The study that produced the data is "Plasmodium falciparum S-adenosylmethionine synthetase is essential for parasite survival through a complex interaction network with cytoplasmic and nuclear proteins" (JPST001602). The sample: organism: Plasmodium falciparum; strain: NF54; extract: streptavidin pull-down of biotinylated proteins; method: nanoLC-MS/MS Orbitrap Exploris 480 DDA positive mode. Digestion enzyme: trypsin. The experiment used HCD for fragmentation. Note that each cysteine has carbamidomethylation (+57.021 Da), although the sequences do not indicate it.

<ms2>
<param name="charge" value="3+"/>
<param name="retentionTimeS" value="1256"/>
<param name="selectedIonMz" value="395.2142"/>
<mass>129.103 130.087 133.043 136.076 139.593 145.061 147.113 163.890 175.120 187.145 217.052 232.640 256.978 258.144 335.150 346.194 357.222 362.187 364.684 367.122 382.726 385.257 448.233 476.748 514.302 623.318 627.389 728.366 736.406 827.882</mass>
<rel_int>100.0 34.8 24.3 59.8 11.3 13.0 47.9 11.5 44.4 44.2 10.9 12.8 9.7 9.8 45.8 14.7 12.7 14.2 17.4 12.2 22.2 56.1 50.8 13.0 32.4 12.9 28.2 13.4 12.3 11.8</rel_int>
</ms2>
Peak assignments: y_3 448.233; y_2 335.150; y_1 175.120; immonium C(cam) 133.043; b_5 623.318; b_6 736.406
Peptide call: KHELDLICR
Probability: 98%
PTMs: only the fixed ones; Chemical formula: C50H86N16O15S; Calculated mass: 1182.6179 Da; Precursor error: +2.4 ppm; Share of listed intensity explained: 24%; Bonds covered: 4 of 8; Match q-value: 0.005; Precursor neutral mass: 1182.621 Da; Order not fixed by the main ion series: K1-D5